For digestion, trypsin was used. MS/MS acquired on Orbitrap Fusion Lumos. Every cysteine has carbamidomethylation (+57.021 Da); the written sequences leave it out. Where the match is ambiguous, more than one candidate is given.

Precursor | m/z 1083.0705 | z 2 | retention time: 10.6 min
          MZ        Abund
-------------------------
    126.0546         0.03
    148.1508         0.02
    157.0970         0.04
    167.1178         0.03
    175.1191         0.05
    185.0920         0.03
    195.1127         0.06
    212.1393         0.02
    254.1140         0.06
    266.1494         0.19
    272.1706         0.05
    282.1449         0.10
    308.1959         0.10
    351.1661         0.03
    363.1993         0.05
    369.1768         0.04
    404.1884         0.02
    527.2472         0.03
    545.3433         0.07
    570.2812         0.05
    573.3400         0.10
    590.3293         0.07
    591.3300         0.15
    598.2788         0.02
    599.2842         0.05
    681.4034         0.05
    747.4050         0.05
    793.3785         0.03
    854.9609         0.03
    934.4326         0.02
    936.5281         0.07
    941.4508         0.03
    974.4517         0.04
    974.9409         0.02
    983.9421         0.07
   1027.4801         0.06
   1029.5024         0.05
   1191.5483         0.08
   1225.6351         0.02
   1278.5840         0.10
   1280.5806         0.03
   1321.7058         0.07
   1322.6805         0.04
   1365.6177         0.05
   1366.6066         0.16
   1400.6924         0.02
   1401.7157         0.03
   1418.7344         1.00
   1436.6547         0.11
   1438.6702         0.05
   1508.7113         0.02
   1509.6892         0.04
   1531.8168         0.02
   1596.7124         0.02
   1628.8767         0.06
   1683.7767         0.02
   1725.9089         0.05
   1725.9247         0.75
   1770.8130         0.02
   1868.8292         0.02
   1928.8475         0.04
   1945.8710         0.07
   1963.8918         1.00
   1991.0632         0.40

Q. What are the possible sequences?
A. SSPPAPPLPPGSGSPGTPQALPR
P(correct): 0.99

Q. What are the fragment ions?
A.
int. SP-CO 157.0970
int. PP-CO 167.1178
y1+ 175.1191
int. SP 185.0920
int. PP 195.1127
b3-H2O+ 254.1140
int. PPA 266.1494
y2+ 272.1706
int. SPP 282.1449
int. PPL 308.1959
b4-H2O+ 351.1661
int. PPAP 363.1993
b4+ 369.1768
int. PPAPPL 573.3400
y6+ 681.4034
b8+ 747.4050
y18-NH3++ 854.9609
y9+ 936.5281
y14+ 1321.7058
y15-NH3+ 1401.7157
y15+ 1418.7344
y16+ 1531.8168
y17+ 1628.8767
y18+ 1725.9247
y21+ 1991.0632

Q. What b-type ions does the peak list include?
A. b4 and b8.

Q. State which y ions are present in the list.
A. y1, y2, y6, y9, y14, y15, y16, y17, y18 and y21.

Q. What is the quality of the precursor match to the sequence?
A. Against the calculated m/z of 1083.0711, the error is -0.6 ppm.